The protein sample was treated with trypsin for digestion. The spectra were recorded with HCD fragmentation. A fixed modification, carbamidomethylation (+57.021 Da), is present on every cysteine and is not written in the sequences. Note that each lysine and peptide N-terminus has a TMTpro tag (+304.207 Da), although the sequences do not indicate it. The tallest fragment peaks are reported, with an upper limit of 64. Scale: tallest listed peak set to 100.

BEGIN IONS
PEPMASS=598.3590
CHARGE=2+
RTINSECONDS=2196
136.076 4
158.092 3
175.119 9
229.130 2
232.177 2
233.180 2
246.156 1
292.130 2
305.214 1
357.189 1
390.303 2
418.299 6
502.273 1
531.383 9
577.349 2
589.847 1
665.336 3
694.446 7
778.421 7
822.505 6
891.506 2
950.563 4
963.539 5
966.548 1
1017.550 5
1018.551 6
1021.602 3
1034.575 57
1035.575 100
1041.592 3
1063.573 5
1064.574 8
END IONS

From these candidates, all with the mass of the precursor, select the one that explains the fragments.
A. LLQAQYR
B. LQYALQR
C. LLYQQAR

C, sequence LLYQQAR. b and y ions matched to peaks: 6 for A, 4 for B and 11 for C.

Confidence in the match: secure, 99%
Fragment ions: immonium Y at 136.076, y1-NH3 at 158.092, y1 at 175.119, y2-NH3 at 229.130, y2 at 246.156, tag ion at 305.214, y3-NH3 at 357.189, a1 at 390.303, b1 at 418.299, y4 at 502.273, b2 at 531.383, precursor-NH3^2 at 589.847, y5 at 665.336, b3 at 694.446, y6 at 778.421, b4 at 822.505, b5 at 950.563, b6 at 1021.602